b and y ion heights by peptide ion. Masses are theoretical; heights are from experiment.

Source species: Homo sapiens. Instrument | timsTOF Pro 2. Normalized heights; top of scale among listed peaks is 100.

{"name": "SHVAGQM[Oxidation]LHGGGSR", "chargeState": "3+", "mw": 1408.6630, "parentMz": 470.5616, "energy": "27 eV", "mz": [593.293, 324.167, 376.194, 570.274, 433.215, 543.759, 683.358], "intensity": [100.0, 97.2, 79.3, 70.9, 65.9, 42.5, 39.1], "ion": ["y12++", "b3", "y4", "y6", "y5", "y11++", "y7"]}

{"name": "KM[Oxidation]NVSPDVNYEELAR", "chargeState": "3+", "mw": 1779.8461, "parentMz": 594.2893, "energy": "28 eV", "mz": [390.698, 646.810, 488.283, 788.361, 894.432, 780.389, 1001.472, 617.325, 576.281], "intensity": [100.0, 67.4, 55.2, 52.3, 40.2, 38.5, 33.9, 30.5, 28.9], "ion": ["y6++", "y11++", "y4", "b7", "y7", "y6", "b9", "y5", "b5"]}

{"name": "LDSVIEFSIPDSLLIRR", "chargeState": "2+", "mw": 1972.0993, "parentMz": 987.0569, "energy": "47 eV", "mz": [872.531, 757.504, 1445.811, 1004.530, 804.414, 969.584], "intensity": [100.0, 84.8, 81.9, 79.0, 55.0, 43.3], "ion": ["y7", "y6", "y12", "b9", "b7", "y8"]}

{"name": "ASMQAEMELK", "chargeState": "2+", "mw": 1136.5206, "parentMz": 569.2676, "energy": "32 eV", "mz": [1066.491, 979.459, 520.280, 618.255, 749.296, 991.422], "intensity": [100.0, 99.0, 90.3, 86.4, 85.4, 85.4], "ion": ["y9", "y8", "y4", "b6", "b7", "b9"]}

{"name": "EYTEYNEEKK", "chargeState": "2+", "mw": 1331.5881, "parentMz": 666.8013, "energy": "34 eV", "mz": [523.203, 647.336, 939.442, 1040.490, 810.399], "intensity": [100.0, 70.8, 45.4, 38.4, 11.6], "ion": ["b4", "y5", "y7", "y8", "y6"]}

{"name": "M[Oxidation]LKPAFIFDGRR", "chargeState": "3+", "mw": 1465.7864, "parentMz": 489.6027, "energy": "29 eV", "mz": [603.841, 539.793, 540.283, 650.337, 1078.579, 763.421, 455.748, 388.242, 704.380, 981.526, 660.383, 1079.559], "intensity": [100.0, 70.5, 58.6, 58.2, 55.5, 52.0, 51.1, 49.8, 49.3, 31.3, 30.8, 26.0], "ion": ["y10++", "y9++", "b9++", "y5", "y9", "y6", "y7++", "y3", "b6", "y8", "y11++", "b9"]}

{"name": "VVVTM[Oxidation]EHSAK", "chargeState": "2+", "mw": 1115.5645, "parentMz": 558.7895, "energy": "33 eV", "mz": [819.367, 305.182, 718.319, 298.213, 1017.503, 442.241, 918.435, 571.283], "intensity": [100.0, 92.9, 68.5, 65.2, 54.9, 54.3, 51.1, 35.9], "ion": ["y7", "y3", "y6", "b3", "y9", "y4", "y8", "y5"]}

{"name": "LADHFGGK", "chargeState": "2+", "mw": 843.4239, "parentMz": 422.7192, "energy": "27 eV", "mz": [731.347, 408.224, 698.326, 660.310, 545.283, 261.156, 437.214], "intensity": [100.0, 41.4, 35.8, 35.1, 24.6, 16.8, 12.7], "ion": ["y7", "y4", "b7", "y6", "y5", "y3", "b4"]}

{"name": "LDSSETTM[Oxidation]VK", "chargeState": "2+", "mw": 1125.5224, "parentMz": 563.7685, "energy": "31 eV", "mz": [898.419, 633.273, 316.150, 1013.446, 724.355, 595.312, 811.387, 393.217], "intensity": [100.0, 68.1, 57.9, 50.8, 48.8, 47.2, 26.8, 18.1], "ion": ["y8", "b6", "b3", "y9", "y6", "y5", "y7", "y3"]}

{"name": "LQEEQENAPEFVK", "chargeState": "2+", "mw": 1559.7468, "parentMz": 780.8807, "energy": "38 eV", "mz": [804.425, 619.345, 500.235, 628.294, 1319.611, 690.382, 933.468, 1190.569, 1414.649, 1061.526, 1315.580], "intensity": [100.0, 58.2, 56.7, 51.5, 51.5, 50.5, 33.2, 31.7, 30.3, 25.0, 22.1], "ion": ["y7", "y5", "b4", "b5", "y11", "y6", "y8", "y10", "b12", "y9", "b11"]}

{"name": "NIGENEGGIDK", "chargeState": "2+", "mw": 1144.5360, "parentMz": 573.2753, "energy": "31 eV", "mz": [918.416, 732.352, 432.245, 618.309, 414.198, 861.395, 489.267, 1031.500], "intensity": [100.0, 30.8, 26.9, 25.0, 24.2, 22.0, 17.9, 14.0], "ion": ["y9", "y7", "y4", "y6", "b4", "y8", "y5", "y10"]}

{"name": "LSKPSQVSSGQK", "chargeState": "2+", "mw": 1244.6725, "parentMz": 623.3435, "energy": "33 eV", "mz": [419.225, 917.469, 506.257, 1099.574, 820.416], "intensity": [100.0, 81.6, 65.8, 56.6, 53.3], "ion": ["y4", "y9", "y5", "b11", "y8"]}

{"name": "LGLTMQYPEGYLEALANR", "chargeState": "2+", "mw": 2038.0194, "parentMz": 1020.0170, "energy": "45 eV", "mz": [786.447, 544.320, 1232.627, 1395.690, 904.460, 807.407, 644.344], "intensity": [100.0, 54.5, 54.5, 43.9, 39.8, 36.6, 27.6], "ion": ["y7", "y5", "y11", "y12", "b8", "b7", "b6"]}

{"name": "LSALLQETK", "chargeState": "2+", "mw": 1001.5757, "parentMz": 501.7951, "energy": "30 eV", "mz": [618.346, 802.467, 731.430, 889.499, 385.245, 377.203, 505.262, 272.160], "intensity": [100.0, 57.6, 38.7, 38.4, 33.5, 14.6, 13.2, 3.7], "ion": ["y5", "y7", "y6", "y8", "b4", "y3", "y4", "b3"]}